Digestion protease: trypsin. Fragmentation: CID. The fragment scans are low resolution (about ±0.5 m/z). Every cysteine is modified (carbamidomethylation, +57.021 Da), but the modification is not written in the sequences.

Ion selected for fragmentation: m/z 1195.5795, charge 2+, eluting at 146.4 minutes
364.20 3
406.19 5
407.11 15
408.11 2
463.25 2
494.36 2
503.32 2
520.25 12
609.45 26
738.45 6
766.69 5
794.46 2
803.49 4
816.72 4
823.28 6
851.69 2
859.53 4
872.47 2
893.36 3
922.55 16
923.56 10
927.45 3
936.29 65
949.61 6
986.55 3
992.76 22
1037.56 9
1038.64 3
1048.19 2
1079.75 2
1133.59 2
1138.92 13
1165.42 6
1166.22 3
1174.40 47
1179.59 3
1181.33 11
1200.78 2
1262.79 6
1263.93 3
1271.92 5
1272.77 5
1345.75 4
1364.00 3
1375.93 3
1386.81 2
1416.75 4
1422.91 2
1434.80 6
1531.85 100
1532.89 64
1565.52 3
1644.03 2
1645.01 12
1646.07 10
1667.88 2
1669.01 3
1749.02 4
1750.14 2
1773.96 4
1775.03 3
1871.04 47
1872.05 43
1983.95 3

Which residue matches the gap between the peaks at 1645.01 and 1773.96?
That is a gap of 128.95, so it matches glutamate (E) (residue mass 129.04).

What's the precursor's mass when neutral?
Evaluating 2 × (m/z − 1.00728) gives 2389.144 Da.

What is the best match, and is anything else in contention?
[+43.0058]-AYELPELPYAYDALEPHIDK (0.85); alternatively anything else (0.15)

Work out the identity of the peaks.
b3 407.11
b3+i 408.11
y4-H2O 494.36
b4-NH3 503.32
b4 520.25
y5 609.45
y6 738.45
y13^2 766.69
y7 851.69
b7 859.53
y8 922.55
y8+i 923.56
y16^2 936.29
y17^2 992.76
y9 1037.56
y9+i 1038.64
y19^2 1138.92
y10 1200.78
y12-H2O 1416.75
y12 1434.80
y13 1531.85
y13+i 1532.89
y14 1645.01
y14+i 1646.07
y15 1773.96
y15+i 1775.03
y16 1871.04
y16+i 1872.05
y17 1983.95

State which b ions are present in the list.
b3, b4 and b7.

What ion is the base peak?
The m/z 1531.85 peak is y13, meaning the last 13 residues (PYAYDALEPHIDK), charge 1+.

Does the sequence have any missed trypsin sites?
None were missed.

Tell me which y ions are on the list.
y5, y6, y7, y8, y9, y10, y12, y13, y14, y15, y16, y17 and y19.